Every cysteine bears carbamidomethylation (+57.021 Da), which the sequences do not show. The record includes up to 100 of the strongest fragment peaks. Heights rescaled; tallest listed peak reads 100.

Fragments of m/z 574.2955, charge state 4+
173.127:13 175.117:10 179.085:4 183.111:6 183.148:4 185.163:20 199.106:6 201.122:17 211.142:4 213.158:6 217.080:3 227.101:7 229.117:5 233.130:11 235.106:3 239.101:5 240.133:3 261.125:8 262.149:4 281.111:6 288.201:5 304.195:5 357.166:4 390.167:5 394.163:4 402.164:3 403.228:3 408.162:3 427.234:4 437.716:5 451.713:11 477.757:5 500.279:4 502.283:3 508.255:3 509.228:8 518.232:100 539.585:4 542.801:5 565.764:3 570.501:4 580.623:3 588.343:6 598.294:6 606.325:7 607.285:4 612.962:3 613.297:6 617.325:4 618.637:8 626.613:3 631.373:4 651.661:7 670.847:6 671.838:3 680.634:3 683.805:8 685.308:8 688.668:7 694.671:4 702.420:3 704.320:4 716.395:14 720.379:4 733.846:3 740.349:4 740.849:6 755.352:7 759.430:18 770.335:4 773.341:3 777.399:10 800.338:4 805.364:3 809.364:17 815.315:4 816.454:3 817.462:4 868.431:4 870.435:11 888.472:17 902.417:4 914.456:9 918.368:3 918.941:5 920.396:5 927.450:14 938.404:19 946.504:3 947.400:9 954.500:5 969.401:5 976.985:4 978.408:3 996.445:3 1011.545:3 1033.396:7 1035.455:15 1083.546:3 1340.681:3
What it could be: {"LVEVNGENVEKETHQQVVSR": 0.99}
Mods: none | Calculated monoisotopic mass: 2293.1662 Da | Cleavages seen: 12 of 19 | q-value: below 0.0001 | Order not fixed by the main ion series: L1-V2, G6-E7, V9-E12, Q16-V18
Fragment assignments: 175.117 y1+, 262.149 y2+, 588.343 y5+, 716.395 y6+, 427.234 y7++, 477.757 y8++, 720.379 y12++, 777.399 y13++, 870.435 y15++, 580.623 y15+++, 927.450 y16++, 618.637 y16+++, 976.985 y17++, 651.661 y17+++, 694.671 y18+++, 213.158 b2+, 918.941 y16-NH3++, 185.163 a2+

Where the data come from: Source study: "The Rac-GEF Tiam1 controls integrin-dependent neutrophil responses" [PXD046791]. Derived from Mus musculus. Recorded for this sample: material: neutrophils; treatment: fMLP; bait GST-Rac1-G15A; extract: GST-Rac1-G15A pull-down, high-pH reversed-phase fractions. Enzymatic digestion was performed using trypsin. Fragmentation by HCD; spectra measured on Orbitrap Fusion Lumos.